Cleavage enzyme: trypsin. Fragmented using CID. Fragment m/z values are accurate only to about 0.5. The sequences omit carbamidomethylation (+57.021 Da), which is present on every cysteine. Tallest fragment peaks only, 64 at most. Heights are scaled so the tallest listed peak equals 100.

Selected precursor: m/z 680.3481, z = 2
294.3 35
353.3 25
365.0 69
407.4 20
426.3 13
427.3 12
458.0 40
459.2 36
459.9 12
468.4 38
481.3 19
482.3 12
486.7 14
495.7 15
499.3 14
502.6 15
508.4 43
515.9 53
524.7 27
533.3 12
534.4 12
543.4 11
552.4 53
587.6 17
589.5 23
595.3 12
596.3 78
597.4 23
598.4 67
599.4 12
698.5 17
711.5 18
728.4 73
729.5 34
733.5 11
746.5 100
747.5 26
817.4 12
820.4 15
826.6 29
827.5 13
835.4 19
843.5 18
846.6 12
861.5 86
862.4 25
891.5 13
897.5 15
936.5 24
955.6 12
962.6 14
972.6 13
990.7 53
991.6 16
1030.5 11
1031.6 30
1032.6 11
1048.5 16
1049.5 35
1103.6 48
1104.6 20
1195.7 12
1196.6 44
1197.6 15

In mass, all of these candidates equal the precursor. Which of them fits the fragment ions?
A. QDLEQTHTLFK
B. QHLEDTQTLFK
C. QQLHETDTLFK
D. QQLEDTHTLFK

The answer is D.

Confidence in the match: very high
Interpreted peaks:
m/z 294.3: y2+
m/z 407.4: y3+
m/z 481.3: b4-H2O+
m/z 499.3: b4+
m/z 508.4: y4+
m/z 552.4: y9++
m/z 596.3: b5-H2O+
m/z 597.4: b5-H2O+ iso1
m/z 746.5: y6+
m/z 747.5: y6+ iso1
m/z 835.4: b7-NH3+
m/z 843.5: y7-H2O+
m/z 861.5: y7+
m/z 862.4: y7+ iso1
m/z 936.5: b8-NH3+
m/z 972.6: y8-H2O+
m/z 990.7: y8+
m/z 991.6: y8+ iso1
m/z 1048.5: b9-H2O+
m/z 1049.5: b9-NH3+
m/z 1103.6: y9+
m/z 1104.6: y9+ iso1
m/z 1195.7: b10-H2O+
m/z 1196.6: b10-NH3+
m/z 1197.6: b10-NH3+ iso1